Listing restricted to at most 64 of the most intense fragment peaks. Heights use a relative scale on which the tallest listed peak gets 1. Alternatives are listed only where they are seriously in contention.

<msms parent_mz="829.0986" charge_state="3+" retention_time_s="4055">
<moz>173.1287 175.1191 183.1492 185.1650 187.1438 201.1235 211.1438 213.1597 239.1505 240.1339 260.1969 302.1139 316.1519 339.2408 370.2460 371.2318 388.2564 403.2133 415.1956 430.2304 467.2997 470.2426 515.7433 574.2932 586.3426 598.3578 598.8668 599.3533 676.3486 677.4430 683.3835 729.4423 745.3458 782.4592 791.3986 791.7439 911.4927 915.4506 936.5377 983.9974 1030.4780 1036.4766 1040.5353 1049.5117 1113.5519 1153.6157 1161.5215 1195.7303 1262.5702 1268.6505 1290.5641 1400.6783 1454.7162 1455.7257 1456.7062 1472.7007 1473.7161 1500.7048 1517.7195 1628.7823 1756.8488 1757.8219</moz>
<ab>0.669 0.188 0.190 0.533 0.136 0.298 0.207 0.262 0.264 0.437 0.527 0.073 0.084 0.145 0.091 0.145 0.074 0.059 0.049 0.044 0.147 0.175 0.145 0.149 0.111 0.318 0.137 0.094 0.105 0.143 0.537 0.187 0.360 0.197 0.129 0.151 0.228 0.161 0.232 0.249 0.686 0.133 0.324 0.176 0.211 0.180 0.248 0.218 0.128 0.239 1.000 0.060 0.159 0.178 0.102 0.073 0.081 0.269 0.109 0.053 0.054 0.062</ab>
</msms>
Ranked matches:
1. TLDRSGDLGDMEPLKGAPLMQKI (secure)
Monoisotopic mass: 2484.2716 Da | Precursor mass error: +0.9 ppm | Backbone bonds with an ion: 11 of 22 | Precursor neutral mass: 2484.274 Da | Stretches of unproven order: T1-D7, L8-G9, P13-L14, G16-A17, P18-L19, K22-I23
Fragment ions:
- 260.20: y2
- 388.26: y3
- 729.44: y6
- 1195.73: y11
- 598.36: y11++
- 745.35: b7
- 915.45: b9
- 1030.48: b10
- 515.74: b10++
- 1161.52: b11
- 1290.56: b12
- 1500.70: b14
- 1628.78: b15
- 1756.85: b17
- 984.00: b19++
- 1049.51: b20++
- 1113.55: b21++
- 370.25: y3-H2O
- 371.23: y3-NH3
- 187.14: a2
- 1262.57: a12
- 1472.70: a14
- 339.24: int. PLK
- 467.30: int. PLKGA
- 470.24: int. PLMQ
- 1473.72: a14 iso1
Likely also present: VLSNTGWGQTQIKQDTVWDIEEVPRPEGK, charge 4, m/z 828.42; its peaks: b2 213.16, y4 430.23, y6 683.38, y8 911.49, y9 1040.54, y10 1153.62, y11 1268.65

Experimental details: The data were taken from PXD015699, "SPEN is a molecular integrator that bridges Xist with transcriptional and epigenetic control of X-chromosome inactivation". The sample analysed here came from Mus musculus. The sample: material: nuclear extract; extract: GFP-trap immunoprecipitate. The sample was digested using trypsin. The measurements used Q Exactive HF-X as the mass spectrometer and HCD for fragmentation.